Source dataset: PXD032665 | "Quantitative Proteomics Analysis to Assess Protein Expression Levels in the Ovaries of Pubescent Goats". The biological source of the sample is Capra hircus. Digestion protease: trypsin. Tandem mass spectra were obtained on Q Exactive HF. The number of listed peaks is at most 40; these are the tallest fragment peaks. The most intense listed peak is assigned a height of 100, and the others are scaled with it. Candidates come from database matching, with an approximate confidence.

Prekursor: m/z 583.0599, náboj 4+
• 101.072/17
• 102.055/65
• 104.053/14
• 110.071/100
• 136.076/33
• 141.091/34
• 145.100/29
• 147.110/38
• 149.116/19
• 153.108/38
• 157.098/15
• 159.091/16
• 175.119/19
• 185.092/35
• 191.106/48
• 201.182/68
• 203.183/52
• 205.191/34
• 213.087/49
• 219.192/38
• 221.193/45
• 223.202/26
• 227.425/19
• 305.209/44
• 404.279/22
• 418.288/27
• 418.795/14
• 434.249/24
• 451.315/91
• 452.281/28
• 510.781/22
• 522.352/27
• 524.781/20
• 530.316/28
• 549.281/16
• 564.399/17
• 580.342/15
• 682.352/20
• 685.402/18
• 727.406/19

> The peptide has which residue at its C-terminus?
Lysine [K].

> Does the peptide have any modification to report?
Yes. To be listed: an iTRAQ 8-plex tag on the N-terminus and an iTRAQ 8-plex tag on K15.

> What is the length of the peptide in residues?
The peptide is 15 residues long.

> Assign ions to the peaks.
[(101.072, "immonium Q"), (102.055, "immonium E"), (110.071, "immonium H"), (451.315, "y1"), (452.281, "b1"), (522.352, "y2"), (524.781, "b6^2+"), (580.342, "b2"), (682.352, "b9^2+"), (727.406, "b3")]

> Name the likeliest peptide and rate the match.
{"[iTRAQ8plex]-FQFPSHVTDVSEEAK[iTRAQ8plex]": 0.99}

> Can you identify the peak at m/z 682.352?
That peak, m/z 682.352, is b9^2+: the first 9 residues (FQFPSHVTD), charge 2+.

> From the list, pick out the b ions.
b1, b2, b3, b6 and b9.

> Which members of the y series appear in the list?
y1 and y2.